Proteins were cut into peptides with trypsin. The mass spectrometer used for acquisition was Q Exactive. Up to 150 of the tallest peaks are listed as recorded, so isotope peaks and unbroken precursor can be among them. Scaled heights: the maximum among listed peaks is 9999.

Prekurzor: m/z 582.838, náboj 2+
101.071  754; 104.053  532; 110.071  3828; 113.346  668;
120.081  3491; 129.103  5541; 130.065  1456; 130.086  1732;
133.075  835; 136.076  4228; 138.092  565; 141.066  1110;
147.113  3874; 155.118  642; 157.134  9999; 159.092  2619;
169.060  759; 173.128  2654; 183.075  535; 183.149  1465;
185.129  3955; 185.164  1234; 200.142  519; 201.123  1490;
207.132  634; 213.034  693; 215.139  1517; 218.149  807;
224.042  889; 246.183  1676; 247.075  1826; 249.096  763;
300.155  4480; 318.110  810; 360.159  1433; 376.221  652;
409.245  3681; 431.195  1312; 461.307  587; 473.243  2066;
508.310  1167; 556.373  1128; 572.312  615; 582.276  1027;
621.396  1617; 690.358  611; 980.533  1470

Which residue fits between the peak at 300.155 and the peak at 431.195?
The residue matching the gap of 131.040 is methionine (M), residue mass 131.040.

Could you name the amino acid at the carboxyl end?
Lysine, K.

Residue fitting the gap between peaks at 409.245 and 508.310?
Gap of 99.065 observed, consistent with residue mass 99.068 for valine (V).

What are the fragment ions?
y1 +K (147.113), y2 +V (246.183), y3 +Y (409.245), y4 +V (508.310), y5 +I (621.396), y8 +DMI (980.533), b2 +LA (185.129), b3 +D (300.155), b4 +M (431.195), y1-H2O (129.103), y1-NH3 (130.086), a2 (157.134), internal DM (247.075), internal ADM (318.110), internal DMI (360.159), internal IVY (376.221), internal DMII (473.243), Imm-M (104.053), Imm-Y (136.076)

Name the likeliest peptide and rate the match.
LADMIIVYVK (confident, 99%)

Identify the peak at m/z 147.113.
m/z 147.113 is y1: the last residue (K), charge 1+.

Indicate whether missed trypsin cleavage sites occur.
Zero missed sites.

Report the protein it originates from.
Uroporphyrinogen decarboxylase (hemE, P32395), residues 185 to 194.

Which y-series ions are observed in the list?
y1, y2, y3, y4, y5 and y8.